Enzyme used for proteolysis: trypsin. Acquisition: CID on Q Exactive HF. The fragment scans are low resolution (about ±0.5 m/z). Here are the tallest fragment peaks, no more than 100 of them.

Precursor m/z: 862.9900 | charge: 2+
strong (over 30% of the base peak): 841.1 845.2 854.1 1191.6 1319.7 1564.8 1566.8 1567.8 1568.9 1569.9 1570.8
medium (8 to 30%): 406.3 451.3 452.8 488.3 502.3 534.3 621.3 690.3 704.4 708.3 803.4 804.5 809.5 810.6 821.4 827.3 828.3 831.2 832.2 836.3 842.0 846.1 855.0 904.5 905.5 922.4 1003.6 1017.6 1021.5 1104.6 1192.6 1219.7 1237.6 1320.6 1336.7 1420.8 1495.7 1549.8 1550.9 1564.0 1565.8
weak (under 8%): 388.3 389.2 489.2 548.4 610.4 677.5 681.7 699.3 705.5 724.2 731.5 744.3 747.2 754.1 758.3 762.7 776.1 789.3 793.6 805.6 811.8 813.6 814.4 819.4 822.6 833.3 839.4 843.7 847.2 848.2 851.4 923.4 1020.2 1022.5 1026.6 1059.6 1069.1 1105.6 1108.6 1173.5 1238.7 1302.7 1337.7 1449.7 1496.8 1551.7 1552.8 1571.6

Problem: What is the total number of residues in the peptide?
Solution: 13 residues.

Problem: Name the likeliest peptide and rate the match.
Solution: [TMTpro]-TQSSLTVSEVLTR [99%]

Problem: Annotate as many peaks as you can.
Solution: 389.2: y3 | 488.3: y4 | 704.4: y6 | 904.5: y8 | 452.8: y8²⁺ | 1017.6: y9 | 1104.6: y10 | 1191.6: y11 | 1319.7: y12 | 406.3: b1 | 534.3: b2 | 621.3: b3 | 708.3: b4 | 821.4: b5 | 922.4: b6 | 1021.5: b7 | 1108.6: b8 | 1237.6: b9 | 1336.7: b10 | 1449.7: b11 | 1550.9: b12 | 1173.5: y11-H2O | 1302.7: y12-NH3 | 690.3: b4-H2O | 1003.6: b7-H2O | 1219.7: b9-H2O | 793.6: a5 | 803.4: y7 or b5-H2O | 854.1: p-H2O²⁺ | 489.2: y4 iso1 | 705.5: y6 iso1 | 822.6: b5 iso1 | 923.4: b6 iso1 | 1022.5: b7 iso1 | 1105.6: y10 iso1 | 1192.6: y11 iso1 | 1238.7: b9 iso1 | 1320.6: y12 iso1 | 1337.7: b10 iso1 | 1551.7: b12 iso1

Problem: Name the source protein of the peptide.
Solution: Leucine zipper protein 1 (LUZP1, Q86V48), residues 993 to 1005.